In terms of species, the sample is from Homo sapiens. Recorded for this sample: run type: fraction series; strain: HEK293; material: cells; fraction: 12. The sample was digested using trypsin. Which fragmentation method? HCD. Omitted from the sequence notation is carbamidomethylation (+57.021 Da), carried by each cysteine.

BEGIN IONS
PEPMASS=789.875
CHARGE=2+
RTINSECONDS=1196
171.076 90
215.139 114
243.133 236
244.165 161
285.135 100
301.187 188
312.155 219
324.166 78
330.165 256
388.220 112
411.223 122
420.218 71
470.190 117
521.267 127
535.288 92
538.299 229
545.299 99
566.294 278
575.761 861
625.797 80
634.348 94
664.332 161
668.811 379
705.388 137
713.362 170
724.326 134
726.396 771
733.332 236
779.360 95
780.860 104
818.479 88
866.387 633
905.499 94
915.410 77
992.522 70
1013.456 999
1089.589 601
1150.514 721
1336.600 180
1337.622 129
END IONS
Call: IESVHFSDQ[Deamidated]FSGPK
Estimated confidence: 0.99
Matched peaks: y(2)+ (244.165), y(3)+ (301.187), y(4)+ (388.220), y(5)+ (535.288), y(6)+ (664.332), y(7)+ (779.360), y(8)+ (866.387), y(9)+ (1013.456), y(10)+ (1150.514), y(10)++ (575.761), y(12)++ (668.811), y(13)++ (733.332), b(2)+ (243.133), b(3)+ (330.165), b(5)+ (566.294), b(6)+ (713.362), y(13)-H2O++ (724.326), b(3)-H2O+ (312.155), b(4)-H2O+ (411.223), a(2)+ (215.139), a(5)+ (538.299), int. HF (285.135), int. SVH (324.166)